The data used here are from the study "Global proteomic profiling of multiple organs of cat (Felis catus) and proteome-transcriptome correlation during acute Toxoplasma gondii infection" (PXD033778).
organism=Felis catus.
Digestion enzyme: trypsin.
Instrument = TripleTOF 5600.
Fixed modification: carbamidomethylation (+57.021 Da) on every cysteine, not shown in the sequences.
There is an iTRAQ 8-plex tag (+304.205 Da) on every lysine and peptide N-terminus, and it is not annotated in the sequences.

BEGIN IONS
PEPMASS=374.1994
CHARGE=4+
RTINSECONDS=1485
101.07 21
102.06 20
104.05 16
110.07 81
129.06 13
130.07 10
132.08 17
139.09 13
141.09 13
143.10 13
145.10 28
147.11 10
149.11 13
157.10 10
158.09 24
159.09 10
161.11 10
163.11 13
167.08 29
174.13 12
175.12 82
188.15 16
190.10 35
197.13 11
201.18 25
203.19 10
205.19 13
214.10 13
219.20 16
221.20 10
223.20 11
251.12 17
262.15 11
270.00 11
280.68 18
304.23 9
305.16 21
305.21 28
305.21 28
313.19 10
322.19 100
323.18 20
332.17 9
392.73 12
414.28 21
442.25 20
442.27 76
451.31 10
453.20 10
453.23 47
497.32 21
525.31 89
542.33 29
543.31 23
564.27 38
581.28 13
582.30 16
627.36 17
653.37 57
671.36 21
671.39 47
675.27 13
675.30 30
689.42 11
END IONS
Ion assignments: 175.12 y1, 322.19 y2, 453.23 y3, 581.28 y4, 442.27 b1, 543.31 b2, 671.39 b3, 392.73 b4²⁺, 158.09 y1-NH3, 305.16 y2-NH3, 564.27 y4-NH3, 525.31 b2-H2O, 653.37 b3-H2O, 414.28 a1, 104.05 Imm-M, 110.07 Imm-H, 305.21 whole tag
Best hit: HTQLEQMFR (confidence 0.99)
PTMs: only the fixed ones; Elemental formula: C58[13C]7H104N19[15N]O18S; Calculated monoisotopic mass: 1492.7763 Da; Cleavages seen: 8 of 8; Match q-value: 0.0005; Protein's organism: Felis catus; Observed mass: 1492.768 Da